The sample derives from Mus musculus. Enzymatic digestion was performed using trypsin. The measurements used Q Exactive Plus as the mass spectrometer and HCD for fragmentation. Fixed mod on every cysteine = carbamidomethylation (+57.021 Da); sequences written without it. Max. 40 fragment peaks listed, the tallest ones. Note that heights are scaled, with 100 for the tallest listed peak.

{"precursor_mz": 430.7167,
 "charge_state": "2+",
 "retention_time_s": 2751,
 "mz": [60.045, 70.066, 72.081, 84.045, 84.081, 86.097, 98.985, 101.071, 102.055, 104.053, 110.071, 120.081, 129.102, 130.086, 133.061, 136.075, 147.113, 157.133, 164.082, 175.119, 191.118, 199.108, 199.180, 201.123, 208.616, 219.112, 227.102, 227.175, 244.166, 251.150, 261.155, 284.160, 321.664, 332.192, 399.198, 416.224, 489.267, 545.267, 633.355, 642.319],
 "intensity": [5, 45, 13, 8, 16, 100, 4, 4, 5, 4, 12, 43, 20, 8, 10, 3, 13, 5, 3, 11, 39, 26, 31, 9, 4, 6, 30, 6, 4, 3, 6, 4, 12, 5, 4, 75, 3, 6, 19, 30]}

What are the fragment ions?
y1 +R at 175.119, y4 +PGS at 416.224, y4^2 at 208.616, y5 +E at 545.267, y6 +P at 642.319, y6^2 at 321.664, b2 +AF at 219.112, y4-NH3 at 399.198, a2 at 191.118, internal-PE-CO at 199.108, internal-PE at 227.102, imm. S at 60.045, imm. P at 70.066, imm. E-H2O at 84.045, imm. E at 102.055, imm. F at 120.081

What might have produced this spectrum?
1. AFPEPGSR - 95%